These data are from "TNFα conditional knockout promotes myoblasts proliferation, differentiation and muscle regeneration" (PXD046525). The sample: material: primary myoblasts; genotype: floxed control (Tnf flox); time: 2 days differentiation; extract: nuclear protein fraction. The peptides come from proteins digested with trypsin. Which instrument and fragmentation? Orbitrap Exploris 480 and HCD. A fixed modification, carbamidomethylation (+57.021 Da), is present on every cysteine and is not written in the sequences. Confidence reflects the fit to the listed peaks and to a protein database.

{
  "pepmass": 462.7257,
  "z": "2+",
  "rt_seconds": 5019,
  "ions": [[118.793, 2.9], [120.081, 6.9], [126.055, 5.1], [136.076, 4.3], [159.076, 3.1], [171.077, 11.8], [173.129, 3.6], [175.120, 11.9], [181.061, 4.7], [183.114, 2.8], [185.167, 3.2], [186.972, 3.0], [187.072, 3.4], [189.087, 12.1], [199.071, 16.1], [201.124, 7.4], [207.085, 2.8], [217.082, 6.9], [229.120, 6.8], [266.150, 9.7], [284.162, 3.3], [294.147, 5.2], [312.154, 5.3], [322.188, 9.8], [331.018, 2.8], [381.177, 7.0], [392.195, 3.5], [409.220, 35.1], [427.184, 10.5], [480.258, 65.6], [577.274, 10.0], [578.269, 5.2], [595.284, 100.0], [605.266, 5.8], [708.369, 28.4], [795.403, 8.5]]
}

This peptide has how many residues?
8 residues long.

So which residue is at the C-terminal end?
It is arginine (R).

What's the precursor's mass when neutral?
Taking the proton mass 1.00728 off the m/z and then multiplying by 2 gives 923.437 Da.

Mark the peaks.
{"y1": 175.120, "y2": 322.188, "y3": 409.220, "y4": 480.258, "y5": 595.284, "y6": 708.369, "y7": 795.403, "b2": 217.082, "y3-NH3": 392.195, "y5-H2O": 577.274, "b2-H2O": 199.071, "b3-H2O": 312.154, "b4-H2O": 427.184, "a2": 189.087, "internal AS": 159.076, "internal SL-CO": 173.129, "internal SL-H2O": 183.114, "internal DA": 187.072, "internal SL": 201.124, "internal LD": 229.120, "immonium F": 120.081}

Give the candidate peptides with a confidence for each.
ESLDASFR
How sure: confident
Other contenders: none found

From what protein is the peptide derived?
Translocon-associated protein subunit alpha (Ssr1, Q9CY50), residues 118 to 125.

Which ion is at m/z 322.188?
m/z 322.188 is identified as y2, representing the last 2 residues (FR), charge 1+.